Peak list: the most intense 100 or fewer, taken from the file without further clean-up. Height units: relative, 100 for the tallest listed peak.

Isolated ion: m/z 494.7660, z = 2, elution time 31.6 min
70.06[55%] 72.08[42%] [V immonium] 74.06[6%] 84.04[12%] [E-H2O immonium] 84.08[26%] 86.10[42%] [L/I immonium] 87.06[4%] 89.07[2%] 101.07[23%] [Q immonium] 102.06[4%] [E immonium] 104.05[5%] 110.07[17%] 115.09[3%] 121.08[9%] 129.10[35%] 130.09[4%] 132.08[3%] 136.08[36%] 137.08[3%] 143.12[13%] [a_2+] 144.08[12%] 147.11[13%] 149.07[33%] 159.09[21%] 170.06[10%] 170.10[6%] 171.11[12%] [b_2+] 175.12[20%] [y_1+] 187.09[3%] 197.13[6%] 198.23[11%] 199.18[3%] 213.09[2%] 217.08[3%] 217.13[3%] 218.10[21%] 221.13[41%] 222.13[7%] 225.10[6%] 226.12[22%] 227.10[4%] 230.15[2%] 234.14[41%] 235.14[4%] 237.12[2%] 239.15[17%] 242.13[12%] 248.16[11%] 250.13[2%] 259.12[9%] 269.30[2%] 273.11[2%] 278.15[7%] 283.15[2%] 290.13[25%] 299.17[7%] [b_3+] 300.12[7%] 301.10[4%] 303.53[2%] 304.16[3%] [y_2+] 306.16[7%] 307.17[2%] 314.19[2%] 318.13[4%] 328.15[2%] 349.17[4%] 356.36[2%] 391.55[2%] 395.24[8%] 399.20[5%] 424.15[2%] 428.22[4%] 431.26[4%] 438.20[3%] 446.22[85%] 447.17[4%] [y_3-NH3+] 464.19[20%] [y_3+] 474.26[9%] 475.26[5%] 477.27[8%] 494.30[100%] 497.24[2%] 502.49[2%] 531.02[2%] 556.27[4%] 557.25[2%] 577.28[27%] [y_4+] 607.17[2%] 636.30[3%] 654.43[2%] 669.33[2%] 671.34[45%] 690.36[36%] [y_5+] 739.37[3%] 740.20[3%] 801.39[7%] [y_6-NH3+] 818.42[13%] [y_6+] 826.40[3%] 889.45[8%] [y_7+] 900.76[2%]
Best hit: VAQLIC[Carbamidomethyl]ER (near certain)
Molecular formula: C41H73N13O13S | Calculated monoisotopic mass: 987.5172 Da | Mass error: +0.3 ppm | Bonds covered: 7 of 7 | From protein: Deoxyuridine 5'-triphosphate nucleotidohydrolase (G4V790) | Taxon: Schistosoma mansoni | Neutral mass: 987.517 Da

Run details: organism=Schistosoma mansoni. The sample: material: esophageal fragment; time: adult, 45 days after mouse infection. The digesting enzyme was trypsin.